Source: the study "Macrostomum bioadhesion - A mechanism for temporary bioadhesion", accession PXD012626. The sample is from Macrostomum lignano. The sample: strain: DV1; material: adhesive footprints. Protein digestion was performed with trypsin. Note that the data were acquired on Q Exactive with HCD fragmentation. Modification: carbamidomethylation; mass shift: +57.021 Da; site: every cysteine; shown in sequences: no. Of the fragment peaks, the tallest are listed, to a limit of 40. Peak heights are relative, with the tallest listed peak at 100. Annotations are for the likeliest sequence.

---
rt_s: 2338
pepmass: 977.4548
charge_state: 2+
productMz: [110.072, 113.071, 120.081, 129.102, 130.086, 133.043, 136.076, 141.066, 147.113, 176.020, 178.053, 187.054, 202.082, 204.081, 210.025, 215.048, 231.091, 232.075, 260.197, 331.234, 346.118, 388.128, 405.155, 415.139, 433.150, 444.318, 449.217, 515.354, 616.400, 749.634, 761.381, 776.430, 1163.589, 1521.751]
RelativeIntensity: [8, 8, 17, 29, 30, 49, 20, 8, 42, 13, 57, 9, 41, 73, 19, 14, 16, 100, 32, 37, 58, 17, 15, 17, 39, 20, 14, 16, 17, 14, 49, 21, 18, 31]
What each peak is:
147.113 y1
260.197 y2
331.234 y3
444.318 y4
515.354 y5
616.400 y6
776.430 y7
1163.589 y10
1521.751 y14
761.381 y14^2
232.075 b2
346.118 b3
433.150 b4
129.102 y1-H2O
130.086 y1-NH3
415.139 b4-H2O
133.043 a1
204.081 a2
405.155 a4
202.082 int(NS)
120.081 Imm-F
Plausible peptides:
  CANSPGGFNCLCTALAIK (high)
Modifications: only the fixed ones
Calculated monoisotopic mass: 1952.8907 Da
Error: +2.2 ppm
Matched intensity: 78%
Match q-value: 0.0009
Observed mass: 1952.895 Da